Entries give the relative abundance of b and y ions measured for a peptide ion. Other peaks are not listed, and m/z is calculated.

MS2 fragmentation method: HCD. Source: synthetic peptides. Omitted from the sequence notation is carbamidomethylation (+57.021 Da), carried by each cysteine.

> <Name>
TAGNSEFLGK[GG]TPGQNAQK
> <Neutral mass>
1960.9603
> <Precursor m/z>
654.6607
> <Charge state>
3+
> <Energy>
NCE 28
# mass	abundance	ion
742.384	100	y7
895.445	36	y16^2+
173.092	29	b2
843.432	29	y8
371.696	28	y7^2+
1142.591	16	y10
645.331	10	y6
809.913	9	y14^2+
571.799	8	y10^2+
701.875	8	y12^2+
628.341	6	y11^2+
930.964	6	y17^2+
230.114	5	b3
422.220	5	y8^2+
147.113	4	y1
460.251	4	y4
766.397	4	y13^2+
866.934	4	y15^2+
1085.570	4	y9
1255.675	4	y11
275.171	3	y2
344.156	3	b4
543.289	3	y9^2+
707.299	3	b7
820.384	3	b8
1119.543	3	b10
346.208	2	y3
431.188	2	b5
588.310	2	y5
610.799	2	b11^2+
1220.591	2	b11
1402.744	2	y12

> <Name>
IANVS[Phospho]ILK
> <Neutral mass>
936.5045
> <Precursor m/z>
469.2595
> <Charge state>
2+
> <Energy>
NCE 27
# mass	abundance	ion
824.428	100	y7
753.391	81	y6
185.128	74	b2
147.113	28	y1
540.279	13	y4
299.171	12	b3
260.197	11	y2
373.281	9	y3
639.348	4	y5

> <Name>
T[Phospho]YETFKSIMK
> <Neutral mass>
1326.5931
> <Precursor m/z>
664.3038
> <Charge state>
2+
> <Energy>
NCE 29
# mass	abundance	ion
854.480	100	y7
983.523	64	y8
1146.586	41	y9
147.113	35	y1
278.153	34	y2
573.797	23	y9^2+
753.433	23	y6
478.269	17	y4
492.265	12	y8^2+
427.744	7	y7^2+
391.237	5	y3

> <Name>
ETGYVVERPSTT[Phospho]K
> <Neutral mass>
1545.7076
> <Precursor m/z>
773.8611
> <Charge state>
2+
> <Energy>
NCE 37
# mass	abundance	ion
288.119	100	b3
451.182	66	b4
231.098	63	b2
147.113	59	y1
934.463	40	b8
997.471	33	y8
550.251	26	b5
1118.548	25	b10
1096.540	17	y9
1259.603	17	y10